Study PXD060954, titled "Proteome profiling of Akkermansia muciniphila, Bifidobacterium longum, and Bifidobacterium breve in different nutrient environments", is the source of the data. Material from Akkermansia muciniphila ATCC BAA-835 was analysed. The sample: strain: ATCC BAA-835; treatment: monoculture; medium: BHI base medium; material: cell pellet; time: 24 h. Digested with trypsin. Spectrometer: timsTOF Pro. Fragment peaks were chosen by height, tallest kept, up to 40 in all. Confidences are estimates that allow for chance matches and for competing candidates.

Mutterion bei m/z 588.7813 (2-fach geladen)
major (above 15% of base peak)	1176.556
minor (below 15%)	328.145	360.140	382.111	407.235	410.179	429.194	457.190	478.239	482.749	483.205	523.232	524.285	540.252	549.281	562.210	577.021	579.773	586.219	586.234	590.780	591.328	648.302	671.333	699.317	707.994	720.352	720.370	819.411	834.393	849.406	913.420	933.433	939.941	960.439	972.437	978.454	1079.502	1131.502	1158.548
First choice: PTEEELTAMR
Estimated probability: 99%
PTMs: none; Chemical formula: C48H81N13O19S; Precursor neutral mass: 1175.548 Da; Cleavage: one end was not made by the enzyme; Order not fixed by the main ion series: T7-R10
Peak identities:
b(3)	328.145
internal TEE	360.140
a(4)	429.194
b(4)	457.190
y(4)	478.239
y(9)^2	540.252
p-H2O^2	579.773
b(5)	586.234
y(5)	591.328
b(6)	699.317
y(6)	720.370
y(7)	849.406
y(8)-H2O	960.439
y(8)	978.454
y(9)	1079.502
p	1176.556